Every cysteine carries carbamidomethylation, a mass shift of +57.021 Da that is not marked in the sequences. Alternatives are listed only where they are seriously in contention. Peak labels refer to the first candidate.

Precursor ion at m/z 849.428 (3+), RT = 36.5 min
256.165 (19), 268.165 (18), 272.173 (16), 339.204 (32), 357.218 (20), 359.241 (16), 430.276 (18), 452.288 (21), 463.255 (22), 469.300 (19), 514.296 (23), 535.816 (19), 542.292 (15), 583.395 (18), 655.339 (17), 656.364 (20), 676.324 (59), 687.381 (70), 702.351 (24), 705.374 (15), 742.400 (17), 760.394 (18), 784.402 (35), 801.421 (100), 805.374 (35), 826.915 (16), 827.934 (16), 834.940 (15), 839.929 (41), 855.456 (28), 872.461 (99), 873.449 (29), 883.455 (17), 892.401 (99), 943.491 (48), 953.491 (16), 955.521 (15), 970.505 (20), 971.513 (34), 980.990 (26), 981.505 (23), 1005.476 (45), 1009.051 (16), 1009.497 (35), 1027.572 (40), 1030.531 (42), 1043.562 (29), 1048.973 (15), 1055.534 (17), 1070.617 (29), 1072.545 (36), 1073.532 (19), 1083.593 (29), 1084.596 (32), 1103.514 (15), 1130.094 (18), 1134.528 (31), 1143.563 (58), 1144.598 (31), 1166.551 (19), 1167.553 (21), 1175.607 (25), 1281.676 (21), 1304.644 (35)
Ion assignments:
ion	m/z
y3	359.241
y4	430.276
y7	687.381
y8	801.421
y9	872.461
y10	943.491
y11	1072.545
y12	1143.563
b3	256.165
b4	357.218
b9	955.521
b11	1175.607
b12	1304.644
y5-NH3	542.292
y8-NH3	784.402
y10-H2O 2+	463.255
b4-H2O	339.204
b5-H2O	452.288
Matches:
#1 AIATILNEEGYEVAEAANGAEALAR	secure
Elemental formula: C109H176N30O40; Cleavages seen: 13 of 24; Source protein: Sigma-54 dependent DNA-binding response regulator (MXAN_4240, Q1D4K8); Residues: 18-42; Protein's organism: Myxococcus xanthus; Precursor neutral mass: 2545.262 Da

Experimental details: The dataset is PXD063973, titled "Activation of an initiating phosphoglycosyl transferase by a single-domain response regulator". Source organism: Myxococcus xanthus DK 1622. The study asks how the phosphorylated single-domain response regulator EpsW activates exopolysaccharide biosynthesis in Myxococcus xanthus. It compares whole-cell proteomes of an epsW deletion mutant and wild type, and uses MiniTurbo proximity labelling (mTurbo-EpsW versus an sfGFP-mTurbo control) in wild type, difE and difD difG mutant backgrounds to find EpsW interaction partners. Sample conditions: strain: DK1622 background; material: cells. The peptides come from proteins digested with trypsin. Setup: Orbitrap Exploris 480, HCD.